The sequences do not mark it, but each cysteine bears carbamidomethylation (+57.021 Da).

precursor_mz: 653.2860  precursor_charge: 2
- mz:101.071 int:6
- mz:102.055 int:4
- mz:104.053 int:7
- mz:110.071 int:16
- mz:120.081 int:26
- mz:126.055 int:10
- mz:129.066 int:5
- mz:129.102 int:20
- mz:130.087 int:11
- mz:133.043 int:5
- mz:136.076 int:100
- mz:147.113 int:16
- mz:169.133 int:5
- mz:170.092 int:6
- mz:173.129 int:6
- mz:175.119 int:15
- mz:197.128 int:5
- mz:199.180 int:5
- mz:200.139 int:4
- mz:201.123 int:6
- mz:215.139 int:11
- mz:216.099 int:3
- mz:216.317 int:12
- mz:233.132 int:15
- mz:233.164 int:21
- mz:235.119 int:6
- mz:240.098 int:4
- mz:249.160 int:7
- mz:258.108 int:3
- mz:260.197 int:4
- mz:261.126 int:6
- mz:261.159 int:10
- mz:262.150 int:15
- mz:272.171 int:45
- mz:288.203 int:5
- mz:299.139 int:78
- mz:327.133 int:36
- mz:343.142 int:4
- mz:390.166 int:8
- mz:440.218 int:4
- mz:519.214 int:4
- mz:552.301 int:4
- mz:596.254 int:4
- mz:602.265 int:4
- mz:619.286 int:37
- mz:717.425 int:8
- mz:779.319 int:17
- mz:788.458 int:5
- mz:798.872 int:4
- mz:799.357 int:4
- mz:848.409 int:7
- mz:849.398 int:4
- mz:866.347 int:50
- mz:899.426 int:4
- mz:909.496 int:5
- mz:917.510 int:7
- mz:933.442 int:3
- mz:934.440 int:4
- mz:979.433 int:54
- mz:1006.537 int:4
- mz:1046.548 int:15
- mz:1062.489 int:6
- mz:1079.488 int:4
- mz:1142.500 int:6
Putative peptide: YYLSCPMESR (0.99)
Molecular formula: C56H84N14O18S2
Mass error: +3.4 ppm
Intensity explained: 54%
Bond coverage: 7 of 9
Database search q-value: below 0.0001
Observed mass: 1304.557 Da
Order not shown by the fragments: P6-E8
Peak labels:
ion	m/z
imm(E)	102.06
imm(M)	104.05
imm(C(cam))	133.04
imm(Y)	136.08
internal LS-CO	173.13
y_1+	175.12
internal LS	201.12
y_2+	262.15
a_2+	299.14
b_2+	327.13
y_6++	390.17
b_3+	440.22
y_5-NH3+	602.27
y_5+	619.29
y_6+	779.32
y_7+	866.35
y_8+	979.43
y_9+	1142.50

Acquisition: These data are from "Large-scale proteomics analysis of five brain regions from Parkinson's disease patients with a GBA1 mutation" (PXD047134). This one is from Homo sapiens. Experimental condition: material: brain tissue; clinical group: idiopathic Parkinson's disease. Proteolysis was carried out with trypsin. The peptide ions were fragmented by HCD; the mass spectrometer was Q Exactive HF.